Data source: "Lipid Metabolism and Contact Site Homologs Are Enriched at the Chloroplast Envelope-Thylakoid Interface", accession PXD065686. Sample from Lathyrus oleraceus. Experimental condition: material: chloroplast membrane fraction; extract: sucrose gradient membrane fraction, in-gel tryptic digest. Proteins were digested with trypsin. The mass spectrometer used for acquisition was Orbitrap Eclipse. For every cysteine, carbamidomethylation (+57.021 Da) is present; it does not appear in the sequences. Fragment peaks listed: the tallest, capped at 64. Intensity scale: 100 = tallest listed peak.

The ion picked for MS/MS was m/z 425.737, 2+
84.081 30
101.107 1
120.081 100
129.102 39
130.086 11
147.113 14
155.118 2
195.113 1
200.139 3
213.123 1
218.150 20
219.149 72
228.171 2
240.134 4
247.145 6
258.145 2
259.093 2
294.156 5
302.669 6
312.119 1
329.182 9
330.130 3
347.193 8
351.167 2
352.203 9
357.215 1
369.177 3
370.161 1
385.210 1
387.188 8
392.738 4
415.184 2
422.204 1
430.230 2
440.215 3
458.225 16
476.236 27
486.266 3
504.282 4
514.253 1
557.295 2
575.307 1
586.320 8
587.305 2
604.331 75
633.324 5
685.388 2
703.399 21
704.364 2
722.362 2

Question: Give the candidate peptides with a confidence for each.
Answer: FVKEEAK
Posterior probability: 99%

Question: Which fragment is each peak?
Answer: immonium K-NH3 84.081 | immonium K 101.107 | immonium F 120.081 | y1-H2O 129.102 | y1-NH3 130.086 | y1 147.113 | y2-H2O 200.139 | y2 218.150 | a2 219.149 | int VK 228.171 | int KE-H2O 240.134 | b2 247.145 | int KE 258.145 | int EE 259.093 | y5-NH3(2+) 294.156 | y5(2+) 302.669 | int EEA-H2O 312.119 | y3-H2O 329.182 | int EEA 330.130 | y3 347.193 | y6(2+) 352.203 | int VKE 357.215 | int KEE-H2O 369.177 | int KEE 387.188 | y4-H2O 458.225 | y4 476.236 | b4 504.282 | y5-H2O 586.320 | y5-NH3 587.305 | y5 604.331 | b5 633.324 | y6-H2O 685.388 | y6 703.399 | b6 704.364